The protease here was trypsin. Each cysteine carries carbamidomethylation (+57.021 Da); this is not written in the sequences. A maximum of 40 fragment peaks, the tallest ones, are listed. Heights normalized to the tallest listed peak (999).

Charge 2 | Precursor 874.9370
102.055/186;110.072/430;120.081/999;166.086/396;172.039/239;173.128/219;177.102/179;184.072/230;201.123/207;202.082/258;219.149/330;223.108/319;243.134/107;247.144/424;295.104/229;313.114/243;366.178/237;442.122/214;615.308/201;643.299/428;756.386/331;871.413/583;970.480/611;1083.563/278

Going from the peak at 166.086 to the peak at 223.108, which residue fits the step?
Between the peaks lies a gap of 57.022, matching glycine (G), for which the residue mass is 57.021.

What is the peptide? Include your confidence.
- VFMQHIDVLENSLGF - 0.99

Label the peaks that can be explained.
166.086 y1, 223.108 y2, 247.144 b2, 643.299 b5, 756.386 b6, 871.413 b7, 970.480 b8, 1083.563 b9, 219.149 a2, 615.308 a5, 173.128 internal SL-CO, 184.072 internal NS-H2O, 201.123 internal SL, 202.082 internal NS, 243.134 internal LE, 366.178 internal HID, 102.055 imm E, 110.072 imm H, 120.081 imm F

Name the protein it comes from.
Major urinary protein (P02761), residues 59 to 73 (other genes whose proteins hold it: 12).

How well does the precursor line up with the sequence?
Taking 874.9374 as the calculated m/z, the error equals -0.5 ppm.